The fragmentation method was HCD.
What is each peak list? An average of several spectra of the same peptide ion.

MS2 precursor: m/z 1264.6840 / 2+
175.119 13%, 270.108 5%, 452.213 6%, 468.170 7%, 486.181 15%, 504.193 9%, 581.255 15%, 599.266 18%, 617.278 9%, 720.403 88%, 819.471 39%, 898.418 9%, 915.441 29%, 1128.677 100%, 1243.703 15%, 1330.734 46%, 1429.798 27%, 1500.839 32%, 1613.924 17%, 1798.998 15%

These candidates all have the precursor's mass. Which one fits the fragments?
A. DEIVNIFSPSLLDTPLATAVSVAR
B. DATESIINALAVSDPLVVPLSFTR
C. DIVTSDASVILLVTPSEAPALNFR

Result: B, DATESIINALAVSDPLVVPLSFTR. Matches among the b and y ions: 1 for A, 13 for B and 1 for C.

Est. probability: 0.99
Peaks accounted for: 175.119 -> y1, 270.108 -> b3-H2O, 486.181 -> b5-H2O, 504.193 -> b5, 599.266 -> b6-H2O, 617.278 -> b6, 720.403 -> y6, 819.471 -> y7, 898.418 -> b9-NH3, 915.441 -> b9, 1128.677 -> y10, 1243.703 -> y11, 1330.734 -> y12, 1429.798 -> y13, 1500.839 -> y14, 1613.924 -> y15, 1798.998 -> y17